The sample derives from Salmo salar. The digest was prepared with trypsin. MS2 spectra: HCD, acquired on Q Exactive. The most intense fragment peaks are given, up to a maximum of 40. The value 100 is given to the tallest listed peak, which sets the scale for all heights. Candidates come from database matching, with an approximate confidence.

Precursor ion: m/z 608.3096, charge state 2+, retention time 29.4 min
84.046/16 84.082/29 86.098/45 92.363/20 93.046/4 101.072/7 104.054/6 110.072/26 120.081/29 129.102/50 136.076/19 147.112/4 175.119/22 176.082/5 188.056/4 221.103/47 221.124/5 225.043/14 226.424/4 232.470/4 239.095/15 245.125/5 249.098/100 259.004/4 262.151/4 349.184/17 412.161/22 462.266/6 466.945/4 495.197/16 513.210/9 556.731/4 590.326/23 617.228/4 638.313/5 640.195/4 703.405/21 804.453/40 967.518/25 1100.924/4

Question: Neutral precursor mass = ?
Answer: Evaluating 2 × (m/z − 1.00728) gives 1214.605 Da.

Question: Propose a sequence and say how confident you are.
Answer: {"[-17.0265]-QHYTLQISSR": "99%"}

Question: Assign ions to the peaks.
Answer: y1+ 175.12, y2+ 262.15, y3+ 349.18, y4+ 462.27, y5+ 590.33, y6+ 703.41, y7+ 804.45, y8+ 967.52, b2+ 249.10, b3+ 412.16, b4+ 513.21, y2-NH3+ 245.13, b4-H2O+ 495.20, a1+ 84.05, a2+ 221.10, Imm-L/I 86.10, Imm-Q 101.07, Imm-H 110.07, Imm-Y 136.08